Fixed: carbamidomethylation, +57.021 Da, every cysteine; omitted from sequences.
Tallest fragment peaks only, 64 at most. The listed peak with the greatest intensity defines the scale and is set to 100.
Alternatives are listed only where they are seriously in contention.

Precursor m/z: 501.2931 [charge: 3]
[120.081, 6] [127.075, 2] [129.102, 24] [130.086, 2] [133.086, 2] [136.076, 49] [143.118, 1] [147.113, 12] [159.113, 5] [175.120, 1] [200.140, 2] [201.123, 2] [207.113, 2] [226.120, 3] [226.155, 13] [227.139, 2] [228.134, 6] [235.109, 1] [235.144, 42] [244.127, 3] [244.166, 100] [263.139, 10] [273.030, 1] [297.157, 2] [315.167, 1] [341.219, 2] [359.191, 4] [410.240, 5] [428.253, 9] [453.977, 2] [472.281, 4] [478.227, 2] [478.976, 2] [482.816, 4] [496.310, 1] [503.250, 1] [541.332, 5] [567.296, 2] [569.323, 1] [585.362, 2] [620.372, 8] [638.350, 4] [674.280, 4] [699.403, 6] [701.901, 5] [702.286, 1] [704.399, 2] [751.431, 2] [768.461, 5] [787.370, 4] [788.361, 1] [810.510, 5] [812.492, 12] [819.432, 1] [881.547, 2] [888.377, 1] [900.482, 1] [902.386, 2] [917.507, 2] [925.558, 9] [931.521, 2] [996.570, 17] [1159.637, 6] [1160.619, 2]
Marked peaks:
129.102,y1-H2O
130.086,y1-NH3
136.076,Imm-Y
147.113,y1
200.140,LN-CO internal
207.113,YA-CO internal
226.155,y2-H2O
227.139,y2-NH3
228.134,LN internal
235.109,YA internal
235.144,a2
244.166,y2
263.139,b2
315.167,ADK internal
341.219,LLN internal
359.191,y3
428.253,ADKL internal
472.281,y4
478.227,YADK internal
585.362,y5
620.372,y11++
699.403,y6
701.901,y12++
751.431,parent++
812.492,y7
900.482,b8-NH3
917.507,b8
Likeliest peptide: VYADKLLNILDPK, 99%
Modified residues: none; Calculated mass: 1500.8552 Da; Matched intensity: 73%; Source protein: CTD small phosphatase-like protein 2 (CTDSPL2, Q05D32); Protein positions: 354-366; Observed mass: 1500.857 Da

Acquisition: Sample: Homo sapiens. Proteins were subjected to digestion with trypsin. Ion dissociation was performed by HCD.